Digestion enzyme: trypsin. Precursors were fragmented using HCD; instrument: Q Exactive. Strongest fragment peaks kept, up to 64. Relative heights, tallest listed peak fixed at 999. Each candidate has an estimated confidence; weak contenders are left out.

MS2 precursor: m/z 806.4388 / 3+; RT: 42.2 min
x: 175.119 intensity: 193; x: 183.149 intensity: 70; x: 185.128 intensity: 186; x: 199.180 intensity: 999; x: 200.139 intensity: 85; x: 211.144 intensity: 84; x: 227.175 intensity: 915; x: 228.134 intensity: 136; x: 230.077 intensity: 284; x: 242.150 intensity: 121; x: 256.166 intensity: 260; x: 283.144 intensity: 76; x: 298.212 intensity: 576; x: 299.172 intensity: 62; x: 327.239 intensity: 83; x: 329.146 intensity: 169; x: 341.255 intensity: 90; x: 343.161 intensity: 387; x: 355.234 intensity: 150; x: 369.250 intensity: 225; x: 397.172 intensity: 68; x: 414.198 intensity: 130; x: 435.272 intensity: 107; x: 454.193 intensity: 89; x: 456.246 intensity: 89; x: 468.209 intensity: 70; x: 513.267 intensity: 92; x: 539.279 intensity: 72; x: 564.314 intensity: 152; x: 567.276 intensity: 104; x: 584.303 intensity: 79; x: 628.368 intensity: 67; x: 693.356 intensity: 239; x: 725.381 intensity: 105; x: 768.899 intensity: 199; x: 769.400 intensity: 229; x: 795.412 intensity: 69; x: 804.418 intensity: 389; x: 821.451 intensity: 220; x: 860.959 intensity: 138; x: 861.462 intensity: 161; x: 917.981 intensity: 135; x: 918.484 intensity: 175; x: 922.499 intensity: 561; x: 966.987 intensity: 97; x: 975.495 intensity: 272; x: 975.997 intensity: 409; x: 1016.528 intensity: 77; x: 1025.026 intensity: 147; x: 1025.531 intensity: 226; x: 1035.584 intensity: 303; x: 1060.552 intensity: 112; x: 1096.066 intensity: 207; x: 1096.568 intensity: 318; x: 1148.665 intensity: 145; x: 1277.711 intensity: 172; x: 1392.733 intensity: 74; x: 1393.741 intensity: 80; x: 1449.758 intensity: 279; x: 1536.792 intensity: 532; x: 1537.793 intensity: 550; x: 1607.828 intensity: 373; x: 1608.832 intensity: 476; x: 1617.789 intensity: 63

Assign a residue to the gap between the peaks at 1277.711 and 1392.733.
Gap of 115.022 observed, consistent with residue mass 115.027 for aspartate (D).

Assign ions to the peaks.
175.12 (y1 +R) | 435.27 (y3 +FI) | 564.31 (y4 +E) | 693.36 (y5 +E) | 821.45 (y6 +K) | 922.50 (y7 +T) | 1035.58 (y8 +I) | 1148.67 (y9 +L) | 1277.71 (y10 +E) | 1392.73 (y11 +D) | 1449.76 (y12 +G) | 725.38 (y12^2+) | 1536.79 (y13 +S) | 768.90 (y13^2+) | 1607.83 (y14 +A) | 804.42 (y14^2+) | 860.96 (y15^2+ +L) | 917.98 (y16^2+ +N) | 975.50 (y17^2+ +D) | 1025.03 (y18^2+ +V) | 1060.55 (y19^2+ +A) | 1096.07 (y20^2+ +A) | 227.18 (b2 +IL) | 298.21 (b3 +A) | 369.25 (b4 +A) | 795.41 (y14-H2O^2+) | 966.99 (y17-NH3^2+) | 918.48 (b18-H2O^2+) | 199.18 (a2) | 341.26 (a4) | 185.13 (LA internal) | 200.14 (NL-CO internal) | 228.13 (NL internal) | 230.08 (DN internal) | 242.15 (AAV internal) | 256.17 (LAA internal) | 299.17 (NLA internal) | 329.15 (VDN internal) | 343.16 (DNL internal) | 355.23 (LAAV internal) | 414.20 (DNLA internal) | 769.40 (y13^2+ 13C) | 861.46 (y15^2+ 13C) | 976.00 (y17^2+ 13C) | 1025.53 (y18^2+ 13C) | 1096.57 (y20^2+ 13C) | 1393.74 (y11 13C) | 1537.79 (y13 13C) | 1608.83 (y14 13C)

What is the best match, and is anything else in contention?
ILAAVDNLASGDELITKEEFIR [confident, 99%]

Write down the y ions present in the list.
y1, y3, y4, y5, y6, y7, y8, y9, y10, y11, y12, y13, y14, y15, y16, y17, y18, y19 and y20.

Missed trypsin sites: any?
The count is 1, after K17.

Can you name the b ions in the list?
b2, b3 and b4.